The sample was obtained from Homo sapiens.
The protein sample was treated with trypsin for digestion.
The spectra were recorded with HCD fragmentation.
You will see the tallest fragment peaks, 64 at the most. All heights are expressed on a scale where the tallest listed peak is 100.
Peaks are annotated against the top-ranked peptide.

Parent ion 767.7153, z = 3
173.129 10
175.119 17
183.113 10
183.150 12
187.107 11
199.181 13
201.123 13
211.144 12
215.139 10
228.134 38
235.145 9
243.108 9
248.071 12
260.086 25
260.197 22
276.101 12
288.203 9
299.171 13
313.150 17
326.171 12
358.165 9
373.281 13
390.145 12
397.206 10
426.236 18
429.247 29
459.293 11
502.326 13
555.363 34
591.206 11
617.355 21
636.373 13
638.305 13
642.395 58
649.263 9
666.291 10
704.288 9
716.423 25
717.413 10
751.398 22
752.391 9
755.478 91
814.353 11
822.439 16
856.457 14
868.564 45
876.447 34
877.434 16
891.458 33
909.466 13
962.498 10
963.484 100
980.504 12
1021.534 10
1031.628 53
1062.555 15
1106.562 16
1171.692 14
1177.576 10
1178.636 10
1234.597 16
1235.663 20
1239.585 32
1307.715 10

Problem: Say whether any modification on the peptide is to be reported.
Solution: Yes - carbamidomethylation on C16.

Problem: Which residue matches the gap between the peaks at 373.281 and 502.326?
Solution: Here the gap is 129.045, a match for glutamate (E) with its residue mass of 129.043.

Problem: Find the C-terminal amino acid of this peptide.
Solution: Residue: lysine (K).

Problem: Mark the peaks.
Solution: 183.150: a2; 211.144: b2; 260.086: internal SGD; 260.197: y2; 313.150: internal PSQ; 326.171: internal PLD; 373.281: y3; 397.206: internal PLDA; 426.236: b4; 502.326: y4; 617.355: y5; 636.373: b6; 716.423: y6; 751.398: b7; 822.439: b8; 876.447: y7; 891.458: b9-H2O; 909.466: b9; 962.498: b10-H2O; 963.484: y8; 980.504: b10; 1062.555: y9; 1106.562: b12-H2O; 1177.576: y10; 1234.597: y11; 1239.585: b13

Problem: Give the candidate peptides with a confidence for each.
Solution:
1) IPSQPLDASASGDVSC(cam)VDEILK	99%

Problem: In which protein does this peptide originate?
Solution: AF4/FMR2 family member 4 (AFF4, Q9UHB7), residues 300 to 321.

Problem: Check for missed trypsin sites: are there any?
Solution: There are none.